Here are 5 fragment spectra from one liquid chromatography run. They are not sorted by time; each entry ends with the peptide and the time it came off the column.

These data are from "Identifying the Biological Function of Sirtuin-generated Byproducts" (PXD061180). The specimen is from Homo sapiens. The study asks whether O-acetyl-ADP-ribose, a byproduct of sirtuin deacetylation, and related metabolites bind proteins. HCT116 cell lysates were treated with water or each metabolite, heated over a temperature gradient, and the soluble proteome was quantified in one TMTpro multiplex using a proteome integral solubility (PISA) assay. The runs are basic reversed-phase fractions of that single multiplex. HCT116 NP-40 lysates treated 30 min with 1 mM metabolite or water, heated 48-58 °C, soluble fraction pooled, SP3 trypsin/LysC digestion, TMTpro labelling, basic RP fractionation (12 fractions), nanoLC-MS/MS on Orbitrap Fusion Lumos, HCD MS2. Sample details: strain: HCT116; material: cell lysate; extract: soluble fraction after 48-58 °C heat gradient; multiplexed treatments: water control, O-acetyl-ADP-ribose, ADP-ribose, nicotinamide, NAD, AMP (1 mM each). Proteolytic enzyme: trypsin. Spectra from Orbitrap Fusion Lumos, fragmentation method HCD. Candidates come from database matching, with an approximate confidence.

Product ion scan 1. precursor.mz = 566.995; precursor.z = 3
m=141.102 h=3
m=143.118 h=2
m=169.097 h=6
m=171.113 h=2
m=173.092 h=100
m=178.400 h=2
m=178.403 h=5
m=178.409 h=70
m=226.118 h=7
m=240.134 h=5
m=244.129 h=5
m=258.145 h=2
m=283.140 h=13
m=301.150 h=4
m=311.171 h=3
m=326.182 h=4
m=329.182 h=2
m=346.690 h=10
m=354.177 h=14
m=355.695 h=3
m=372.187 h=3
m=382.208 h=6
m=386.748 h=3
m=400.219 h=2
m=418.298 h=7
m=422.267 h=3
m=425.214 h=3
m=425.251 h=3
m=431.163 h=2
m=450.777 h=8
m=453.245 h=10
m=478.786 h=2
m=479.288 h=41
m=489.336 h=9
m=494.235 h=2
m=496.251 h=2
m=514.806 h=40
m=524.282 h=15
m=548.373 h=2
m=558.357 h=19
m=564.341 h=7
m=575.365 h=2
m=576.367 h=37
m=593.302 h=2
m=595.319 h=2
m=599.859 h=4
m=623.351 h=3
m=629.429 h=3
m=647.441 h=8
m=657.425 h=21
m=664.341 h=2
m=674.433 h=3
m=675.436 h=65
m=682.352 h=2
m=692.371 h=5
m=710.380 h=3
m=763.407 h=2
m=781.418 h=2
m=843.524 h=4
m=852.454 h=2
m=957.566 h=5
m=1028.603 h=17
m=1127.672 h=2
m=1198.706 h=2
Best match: [TMTpro]-LASVPAGGAVAVSAAPG [0.99]
Explained peaks:
173.092: y2+
244.129: y3+
418.298: b1+
489.336: b2+
576.367: b3+
675.436: b4+
843.524: b6+
957.566: b8+
1028.603: b9+
1127.672: b10+
1198.706: b11+
226.118: y3-H2O+
781.418: y10-H2O+
558.357: b3-H2O+
657.425: b4-H2O+
548.373: a3+
647.441: a4+
141.102: int. PA-CO
143.118: int. AV-CO
169.097: int. PA
171.113: int. AV
240.134: int. AAP
258.145: int. ASV
283.140: int. PAGG
329.182: int. AVSA
354.177: int. PAGGA
453.245: int. PAGGAV
tR = 53.0 min

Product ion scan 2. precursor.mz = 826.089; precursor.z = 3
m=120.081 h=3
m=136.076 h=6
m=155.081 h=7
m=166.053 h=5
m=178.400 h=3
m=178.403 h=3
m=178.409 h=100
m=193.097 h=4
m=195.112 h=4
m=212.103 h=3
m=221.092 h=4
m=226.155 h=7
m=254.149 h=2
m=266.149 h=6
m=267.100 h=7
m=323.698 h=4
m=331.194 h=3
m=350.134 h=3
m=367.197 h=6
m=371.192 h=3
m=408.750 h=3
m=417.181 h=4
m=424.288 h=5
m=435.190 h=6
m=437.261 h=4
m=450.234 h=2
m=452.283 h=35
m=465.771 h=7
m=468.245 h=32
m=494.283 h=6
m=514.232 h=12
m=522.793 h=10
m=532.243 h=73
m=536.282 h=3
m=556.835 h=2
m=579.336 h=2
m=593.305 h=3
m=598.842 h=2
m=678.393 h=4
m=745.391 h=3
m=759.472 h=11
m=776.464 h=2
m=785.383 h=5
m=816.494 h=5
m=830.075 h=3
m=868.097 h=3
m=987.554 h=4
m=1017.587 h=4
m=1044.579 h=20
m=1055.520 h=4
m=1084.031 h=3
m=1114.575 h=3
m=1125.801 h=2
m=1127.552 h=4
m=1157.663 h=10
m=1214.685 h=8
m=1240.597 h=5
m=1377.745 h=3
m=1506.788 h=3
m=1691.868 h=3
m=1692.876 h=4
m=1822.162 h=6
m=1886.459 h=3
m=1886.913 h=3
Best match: [TMTpro]-FPPLGGGGGIGYEANPGVPPATM[Oxidation] [0.99]
Explained peaks:
166.053: y1+
267.100: y2+
435.190: y4+
532.243: y5+
785.383: y8+
452.283: b1+
759.472: b4+
816.494: b5+
987.554: b8+
1044.579: b9+
1157.663: b10+
1214.685: b11+
1377.745: b12+
1506.788: b13+
1691.868: b15+
371.192: y4-CH4SO+
417.181: y4-H2O+
468.245: y5-CH4SO+
514.232: y5-H2O+
424.288: a1+
155.081: int. PG
193.097: int. GY-CO
195.112: int. PP
212.103: int. NP
221.092: int. GY
254.149: int. PGV
266.149: int. PPA
350.134: int. GYE
367.197: int. PPAT
120.081: Imm-F
136.076: Imm-Y
1692.876: b15+ isotope
tR = 81.2 min

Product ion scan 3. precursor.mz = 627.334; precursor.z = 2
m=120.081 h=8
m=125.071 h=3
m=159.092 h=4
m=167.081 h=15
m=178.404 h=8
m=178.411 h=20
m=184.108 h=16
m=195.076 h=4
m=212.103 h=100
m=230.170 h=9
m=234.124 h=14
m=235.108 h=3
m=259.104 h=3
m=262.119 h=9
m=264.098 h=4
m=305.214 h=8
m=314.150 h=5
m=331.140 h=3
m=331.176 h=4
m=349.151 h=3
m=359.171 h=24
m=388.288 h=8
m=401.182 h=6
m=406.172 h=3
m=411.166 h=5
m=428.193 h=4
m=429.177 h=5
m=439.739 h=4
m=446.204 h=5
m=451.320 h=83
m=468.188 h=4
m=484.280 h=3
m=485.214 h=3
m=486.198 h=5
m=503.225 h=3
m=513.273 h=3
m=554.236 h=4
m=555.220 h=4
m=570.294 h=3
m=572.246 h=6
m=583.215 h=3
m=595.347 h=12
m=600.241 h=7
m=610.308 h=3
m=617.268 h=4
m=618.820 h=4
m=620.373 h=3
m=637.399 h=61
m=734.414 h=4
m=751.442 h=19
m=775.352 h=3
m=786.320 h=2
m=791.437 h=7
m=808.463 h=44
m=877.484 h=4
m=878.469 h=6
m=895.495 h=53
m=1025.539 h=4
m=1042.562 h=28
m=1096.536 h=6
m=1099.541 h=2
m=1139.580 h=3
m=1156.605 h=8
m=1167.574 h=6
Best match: PNFSGNWK[TMTpro] [0.99]
Explained peaks:
451.320: y1+
637.399: y2+
751.442: y3+
808.463: y4+
895.495: y5+
1042.562: y6+
1156.605: y7+
212.103: b2+
359.171: b3+
446.204: b4+
503.225: b5+
617.268: b6+
620.373: y2-NH3+
734.414: y3-NH3+
791.437: y4-NH3+
877.484: y5-H2O+
878.469: y5-NH3+
439.739: y5-NH3++
1025.539: y6-NH3+
513.273: y6-NH3++
1139.580: y7-NH3+
570.294: y7-NH3++
195.076: b2-NH3+
428.193: b4-H2O+
429.177: b4-NH3+
485.214: b5-H2O+
486.198: b5-NH3+
600.241: b6-NH3+
786.320: b7-NH3+
184.108: a2+
331.176: a3+
618.820: parent-NH3++
234.124: int. NF-CO
235.108: int. FS
259.104: int. SGN
262.119: int. NF
331.140: int. NFS-H2O
349.151: int. NFS
406.172: int. NFSG
120.081: Imm-F
159.092: Imm-W
305.214: cleaved tag
tR = 20.0 min

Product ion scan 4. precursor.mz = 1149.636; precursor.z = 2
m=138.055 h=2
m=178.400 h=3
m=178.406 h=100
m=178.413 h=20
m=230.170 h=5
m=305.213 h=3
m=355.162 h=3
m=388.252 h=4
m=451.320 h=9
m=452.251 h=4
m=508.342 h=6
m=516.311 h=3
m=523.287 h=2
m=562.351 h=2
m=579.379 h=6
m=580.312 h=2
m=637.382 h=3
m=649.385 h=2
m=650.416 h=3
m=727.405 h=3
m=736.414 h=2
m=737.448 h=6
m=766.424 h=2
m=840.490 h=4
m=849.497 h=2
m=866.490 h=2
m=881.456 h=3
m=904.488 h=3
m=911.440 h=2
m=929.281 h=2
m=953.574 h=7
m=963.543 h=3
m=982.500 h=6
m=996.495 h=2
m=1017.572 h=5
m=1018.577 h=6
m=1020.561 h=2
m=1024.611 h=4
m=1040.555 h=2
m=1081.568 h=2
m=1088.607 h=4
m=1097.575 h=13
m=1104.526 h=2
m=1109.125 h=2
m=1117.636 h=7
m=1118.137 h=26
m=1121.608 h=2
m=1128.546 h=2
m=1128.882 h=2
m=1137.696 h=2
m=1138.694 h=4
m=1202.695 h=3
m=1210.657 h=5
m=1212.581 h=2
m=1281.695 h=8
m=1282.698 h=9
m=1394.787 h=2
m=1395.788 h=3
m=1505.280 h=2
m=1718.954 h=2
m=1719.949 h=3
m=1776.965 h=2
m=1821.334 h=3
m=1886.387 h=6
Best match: [TMTpro]-M[Oxidation]AGPNLIAIGSSESAQK[TMTpro] [0.99]
Explained peaks:
451.320: y1+
579.379: y2+
650.416: y3+
737.448: y4+
866.490: y5+
1040.555: y7+
1097.575: y8+
1210.657: y9+
1281.695: y10+
1394.787: y11+
1718.954: y14+
452.251: b1+
523.287: b2+
580.312: b3+
904.488: b6+
1017.572: b7+
1088.607: b8+
562.351: y2-NH3+
516.311: b3-CH4SO+
727.405: b5-CH4SO+
840.490: b6-CH4SO+
953.574: b7-CH4SO+
1024.611: b8-CH4SO+
1137.696: b9-CH4SO+
1117.636: parent-CH4SO++
305.213: cleaved tag
1018.577: b7+ isotope
1282.698: y10+ isotope
1395.788: y11+ isotope
1719.949: y14+ isotope
tR = 47.0 min

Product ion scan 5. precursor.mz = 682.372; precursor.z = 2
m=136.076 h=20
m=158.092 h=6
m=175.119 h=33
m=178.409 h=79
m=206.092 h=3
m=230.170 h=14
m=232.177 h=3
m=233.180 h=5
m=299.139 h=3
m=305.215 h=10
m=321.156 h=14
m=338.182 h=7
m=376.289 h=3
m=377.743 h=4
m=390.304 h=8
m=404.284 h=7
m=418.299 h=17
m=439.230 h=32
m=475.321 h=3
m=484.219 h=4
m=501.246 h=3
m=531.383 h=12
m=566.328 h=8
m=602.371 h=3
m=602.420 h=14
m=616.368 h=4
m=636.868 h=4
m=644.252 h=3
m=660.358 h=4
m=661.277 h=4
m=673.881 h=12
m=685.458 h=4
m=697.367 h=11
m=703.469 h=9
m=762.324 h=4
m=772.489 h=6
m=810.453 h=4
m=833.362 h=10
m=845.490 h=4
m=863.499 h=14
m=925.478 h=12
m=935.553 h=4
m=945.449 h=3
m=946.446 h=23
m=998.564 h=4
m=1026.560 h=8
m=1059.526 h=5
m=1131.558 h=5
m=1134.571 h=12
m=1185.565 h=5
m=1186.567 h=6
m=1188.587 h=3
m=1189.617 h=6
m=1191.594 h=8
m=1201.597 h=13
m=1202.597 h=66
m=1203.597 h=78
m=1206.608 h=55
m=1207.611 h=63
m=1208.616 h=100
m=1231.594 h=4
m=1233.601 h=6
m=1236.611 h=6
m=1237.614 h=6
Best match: [TMTpro]-LLATC[Carbamidomethyl]YYR [0.99]
Explained peaks:
175.119: y1+
338.182: y2+
501.246: y3+
661.277: y4+
762.324: y5+
833.362: y6+
946.446: y7+
418.299: b1+
531.383: b2+
602.420: b3+
703.469: b4+
863.499: b5+
1026.560: b6+
1189.617: b7+
158.092: y1-NH3+
321.156: y2-NH3+
484.219: y3-NH3+
644.252: y4-NH3+
685.458: b4-H2O+
845.490: b5-H2O+
390.304: a1+
998.564: a6+
136.076: Imm-Y
305.215: cleaved tag
tR = 34.1 min